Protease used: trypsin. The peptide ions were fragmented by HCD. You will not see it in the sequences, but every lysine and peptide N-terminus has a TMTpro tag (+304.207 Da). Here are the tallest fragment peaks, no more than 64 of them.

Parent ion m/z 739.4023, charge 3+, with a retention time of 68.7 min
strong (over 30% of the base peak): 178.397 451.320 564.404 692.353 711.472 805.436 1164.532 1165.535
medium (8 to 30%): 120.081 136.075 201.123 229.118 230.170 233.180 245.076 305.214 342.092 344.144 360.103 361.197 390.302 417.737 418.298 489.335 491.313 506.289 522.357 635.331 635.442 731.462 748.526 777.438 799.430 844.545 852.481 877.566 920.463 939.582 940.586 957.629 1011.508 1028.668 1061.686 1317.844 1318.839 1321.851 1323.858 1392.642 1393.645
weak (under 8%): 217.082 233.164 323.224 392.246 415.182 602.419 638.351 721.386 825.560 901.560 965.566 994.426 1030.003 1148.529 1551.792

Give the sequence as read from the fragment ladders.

The 3+ precursor at m/z 739.4023 corresponds to a neutral mass of 2215.185 Da.

y-ion ladder, read starting at the C-terminus, from H2O plus a proton (19.018):
y1 451.320: +432.302 = K(+304.21)
y2 564.404: +113.084 = L/I
y3 711.472: +147.068 = F
y5 939.582: +228.110 = possibly D + L/I, or E + V, or M + P
Beyond the last y ion, up to the whole peptide (MH+): 1276.61 = an unread stretch

Reading from the N-terminal end, the b series starts at a proton (1.007):
b1 392.246: +391.239 = S with the terminal +304.21
b2 506.289: +114.043 = N
b3 635.331: +129.042 = E
b4 692.353: +57.022 = G
b5 805.436: +113.083 = L/I
b6 920.463: +115.027 = D
b8 1164.532: +244.069 = possibly D + E, or M(+15.99) + P
b10 1392.642: +228.110 = possibly D + L/I, or E + V, or M + P

The complement of y 939.582 lies 113.09 from b 1164.532: L/I
The complement of y 939.582 lies 115.02 from b 1392.642: D
The complement of y 711.472 lies 113.09 from b 1392.642: L/I

Combined: SNEGLD[244.069 Da]LDLFLK. These steps give only the mass of each gap. Mass does not tell L from I, so L stands for either.

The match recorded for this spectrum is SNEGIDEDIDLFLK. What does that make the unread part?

244.069: ED, 244.070 by calculation
Whole peptide: calculated 2215.187 Da, measured 2215.185.

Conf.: almost certain, 99%
Peak annotations:
mz,ion
451.320,y1
564.404,y2
805.436,b5
1165.535,b8 iso1
692.353,b4
711.472,y3
1164.532,b8
360.103,internal-DED
120.081,imm. F
305.214,whole tag
920.463,b6
635.331,b3
506.289,b2
344.144,internal-DID
342.092,internal-DED-H2O
1392.642,b10
777.438,a5
939.582,y5
392.246,b1
415.182,internal-EGID